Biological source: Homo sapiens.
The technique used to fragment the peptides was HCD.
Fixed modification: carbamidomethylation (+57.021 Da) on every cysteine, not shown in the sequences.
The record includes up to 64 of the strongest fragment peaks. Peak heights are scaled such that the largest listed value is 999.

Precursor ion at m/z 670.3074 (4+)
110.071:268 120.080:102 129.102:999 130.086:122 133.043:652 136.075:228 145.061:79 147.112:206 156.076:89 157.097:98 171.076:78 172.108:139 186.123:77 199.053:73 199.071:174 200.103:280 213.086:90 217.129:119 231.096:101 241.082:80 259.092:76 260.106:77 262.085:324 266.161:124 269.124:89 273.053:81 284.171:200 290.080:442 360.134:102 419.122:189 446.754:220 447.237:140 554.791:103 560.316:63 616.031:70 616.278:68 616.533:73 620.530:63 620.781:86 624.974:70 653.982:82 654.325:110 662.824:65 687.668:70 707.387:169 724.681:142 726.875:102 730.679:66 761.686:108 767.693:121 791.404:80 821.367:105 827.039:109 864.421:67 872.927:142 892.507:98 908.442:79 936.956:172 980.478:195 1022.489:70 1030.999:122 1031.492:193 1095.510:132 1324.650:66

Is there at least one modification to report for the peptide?
Yes, the peptide carries carbamylation on the N-terminus.

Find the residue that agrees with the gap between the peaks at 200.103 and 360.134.
The match is cysteine (C) with carbamidomethylation: gap 160.031, residue mass 160.031.

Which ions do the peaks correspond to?
y1 147.112 | y2 284.171 | y3 447.237 | y4 560.316 | y5 707.387 | y7 892.507 | y7++ 446.754 | y9++ 554.791 | y11 1324.650 | y11++ 662.824 | y12++ 726.875 | y13++ 791.404 | y14++ 872.927 | y15++ 908.442 | y16++ 936.956 | y16+++ 624.974 | y17++ 980.478 | y17+++ 653.982 | y18++ 1030.999 | y18+++ 687.668 | y19++ 1095.510 | y19+++ 730.679 | y21+++ 827.039 | y21++++ 620.530 | b2 200.103 | b3 360.134 | y1-H2O 129.102 | y1-NH3 130.086 | y2-H2O 266.161 | y14-NH3++ 864.421 | y18-NH3++ 1022.489 | a2 172.108 | SG internal 145.061 | GK internal 186.123 | ET-H2O internal 213.086 | ET internal 231.096 | EE-H2O internal 241.082 | EE internal 259.092 | VC internal 260.106 | CE-CO internal 262.085 | CE internal 290.080 | CEE internal 419.122 | immonium H 110.071 | immonium F 120.080 | immonium C(cam) 133.043 | immonium Y 136.075 | y21++++ M+1 620.781 | y18++ M+1 1031.492

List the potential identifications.
[Carbamyl]-GVCEETSGAYEKTDTDGKFLYHK
Estimated confidence: 99%